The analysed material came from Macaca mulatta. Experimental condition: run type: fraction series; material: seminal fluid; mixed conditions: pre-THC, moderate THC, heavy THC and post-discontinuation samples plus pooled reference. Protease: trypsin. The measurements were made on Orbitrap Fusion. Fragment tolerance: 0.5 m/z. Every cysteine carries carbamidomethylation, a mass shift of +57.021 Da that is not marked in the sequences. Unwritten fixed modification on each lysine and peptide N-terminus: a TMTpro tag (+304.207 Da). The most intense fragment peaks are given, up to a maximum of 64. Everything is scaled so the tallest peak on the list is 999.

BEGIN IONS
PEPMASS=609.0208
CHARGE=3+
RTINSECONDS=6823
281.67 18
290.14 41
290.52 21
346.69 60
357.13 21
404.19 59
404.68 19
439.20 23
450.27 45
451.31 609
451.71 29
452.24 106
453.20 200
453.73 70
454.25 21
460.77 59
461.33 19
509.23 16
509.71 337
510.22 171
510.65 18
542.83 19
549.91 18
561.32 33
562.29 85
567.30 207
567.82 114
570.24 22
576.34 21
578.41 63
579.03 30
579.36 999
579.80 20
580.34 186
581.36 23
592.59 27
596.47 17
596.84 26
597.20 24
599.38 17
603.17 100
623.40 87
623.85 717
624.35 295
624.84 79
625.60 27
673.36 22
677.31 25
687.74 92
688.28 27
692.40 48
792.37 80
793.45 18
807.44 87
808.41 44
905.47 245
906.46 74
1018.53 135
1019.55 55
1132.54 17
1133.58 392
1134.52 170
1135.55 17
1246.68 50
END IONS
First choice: WWDIIDIQK, very strong, 99%
Monoisotopic mass: 1824.0431 Da
Share of listed intensity explained: 74%
Bond coverage: 7 of 8
Order not shown by the fragments: W1-W2
Fragment annotation: 451.31 (y(1) +K), 579.36 (y(2) +Q), 290.14 (y(2)(2+)), 692.40 (y(3) +I), 346.69 (y(3)(2+)), 807.44 (y(4) +D), 404.19 (y(4)(2+)), 460.77 (y(5)(2+) +I), 677.31 (b(2) +WW), 792.37 (b(3) +D), 905.47 (b(4) +I), 453.20 (b(4)(2+)), 1018.53 (b(5) +I), 509.71 (b(5)(2+)), 1133.58 (b(6) +D), 567.30 (b(6)(2+)), 1246.68 (b(7) +I), 623.85 (b(7)(2+)), 687.74 (b(8)(2+) +Q), 561.32 (y(2)-H2O), 562.29 (y(2)-NH3), 603.17 (p-H2O(3+)), 793.45 (b(3)+i), 808.41 (y(4)+i), 906.46 (b(4)+i), 1019.55 (b(5)+i), 1134.52 (b(6)+i)